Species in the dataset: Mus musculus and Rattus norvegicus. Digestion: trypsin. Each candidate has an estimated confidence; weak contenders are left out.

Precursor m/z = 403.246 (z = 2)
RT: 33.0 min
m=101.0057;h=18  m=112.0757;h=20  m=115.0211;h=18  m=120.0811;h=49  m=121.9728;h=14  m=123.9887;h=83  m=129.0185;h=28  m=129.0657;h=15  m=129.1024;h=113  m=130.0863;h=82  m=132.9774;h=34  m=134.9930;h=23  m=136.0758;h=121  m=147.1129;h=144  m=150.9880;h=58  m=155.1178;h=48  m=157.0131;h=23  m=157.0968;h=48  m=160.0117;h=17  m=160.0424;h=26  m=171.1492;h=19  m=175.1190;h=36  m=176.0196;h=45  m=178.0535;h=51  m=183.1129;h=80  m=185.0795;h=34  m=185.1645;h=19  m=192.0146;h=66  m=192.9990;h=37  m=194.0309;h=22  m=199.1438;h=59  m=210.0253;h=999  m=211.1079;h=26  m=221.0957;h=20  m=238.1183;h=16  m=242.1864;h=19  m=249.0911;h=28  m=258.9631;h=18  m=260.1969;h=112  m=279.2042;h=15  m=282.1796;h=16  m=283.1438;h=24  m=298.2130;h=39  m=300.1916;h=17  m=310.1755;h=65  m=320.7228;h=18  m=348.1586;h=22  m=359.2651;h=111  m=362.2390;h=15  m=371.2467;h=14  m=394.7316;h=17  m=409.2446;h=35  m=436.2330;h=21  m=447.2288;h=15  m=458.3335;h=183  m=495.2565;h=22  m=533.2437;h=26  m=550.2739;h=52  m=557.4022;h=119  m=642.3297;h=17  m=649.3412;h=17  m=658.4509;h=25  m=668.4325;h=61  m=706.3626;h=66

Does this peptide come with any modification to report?
Yes. Present: oxidation on M1.

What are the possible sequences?
M[Oxidation]TVVVLK - 0.99

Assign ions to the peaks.
y4 at 458.3335, y1 at 147.1129, y5 at 557.4022, y1-H2O at 129.1024, y2 at 260.1969, y3 at 359.2651, y1-NH3 at 130.0863, internal VVV at 298.2130, b2 at 249.0911, y6 at 658.4509, b3 at 348.1586, a2 at 221.0957, y2-H2O at 242.1864, y6-H2O^2 at 320.7228, internal TVV at 300.1916, parent-NH3^2 at 394.7316, internal TVV-H2O at 282.1796, b4 at 447.2288, y5^2 at 279.2042, parent-CH4SO^2 at 371.2467
Probably co-isolated: VGVNGFGR/2 at m/z 403.22, with b2 at 157.0968, y1 at 175.1190, y4 at 436.2330, y5 at 550.2739, y6 at 649.3412, y7 at 706.3626